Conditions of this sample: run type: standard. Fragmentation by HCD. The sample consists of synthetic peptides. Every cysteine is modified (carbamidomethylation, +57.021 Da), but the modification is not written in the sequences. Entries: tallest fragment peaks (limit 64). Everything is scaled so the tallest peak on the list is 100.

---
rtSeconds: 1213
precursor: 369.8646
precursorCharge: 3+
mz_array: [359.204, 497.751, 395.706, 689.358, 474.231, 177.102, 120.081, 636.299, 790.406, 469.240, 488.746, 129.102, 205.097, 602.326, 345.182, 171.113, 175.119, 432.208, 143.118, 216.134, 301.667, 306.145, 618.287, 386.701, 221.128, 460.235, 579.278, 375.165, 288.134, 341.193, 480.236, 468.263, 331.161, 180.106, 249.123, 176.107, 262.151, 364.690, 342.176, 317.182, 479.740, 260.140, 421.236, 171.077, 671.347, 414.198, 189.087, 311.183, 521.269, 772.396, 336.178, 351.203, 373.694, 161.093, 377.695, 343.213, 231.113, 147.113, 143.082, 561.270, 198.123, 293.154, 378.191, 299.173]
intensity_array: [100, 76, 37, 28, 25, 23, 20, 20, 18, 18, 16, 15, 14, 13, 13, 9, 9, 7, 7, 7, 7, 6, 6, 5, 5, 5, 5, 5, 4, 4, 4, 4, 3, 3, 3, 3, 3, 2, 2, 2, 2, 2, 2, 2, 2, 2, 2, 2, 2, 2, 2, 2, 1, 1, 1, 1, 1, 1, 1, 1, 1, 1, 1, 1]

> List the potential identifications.
1. LGFTSKDPSR, probability 0.99

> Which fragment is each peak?
359.204 → y3
497.751 → y9(2+)
395.706 → y7(2+)
689.358 → y6
474.231 → y4
177.102 → int GF-CO
120.081 → imm(F)
790.406 → y7
469.240 → y8(2+)
488.746 → y9-H2O(2+)
205.097 → int GF
602.326 → y5
345.182 → y6(2+)
171.113 → b2
175.119 → y1
432.208 → int TSKD
143.118 → a2
216.134 → int SK
301.667 → y5(2+)
306.145 → int GFT
386.701 → y7-H2O(2+)
221.128 → int FT-CO
460.235 → y8-H2O(2+)
288.134 → int GFT-H2O
341.193 → y3-H2O
331.161 → int SKD
180.106 → y3(2+)
249.123 → int FT
262.151 → y2
342.176 → y3-NH3
317.182 → int TSK
171.077 → int TS-H2O
671.347 → y6-H2O
189.087 → int TS
772.396 → y7-H2O
336.178 → y6-H2O(2+)
161.093 → int TS-CO
231.113 → int FT-H2O
198.123 → int SK-H2O
293.154 → y5-NH3(2+)
299.173 → int TSK-H2O

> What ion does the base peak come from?
The signal at m/z 359.204 corresponds to y3, namely the last 3 residues (PSR), charge 1+.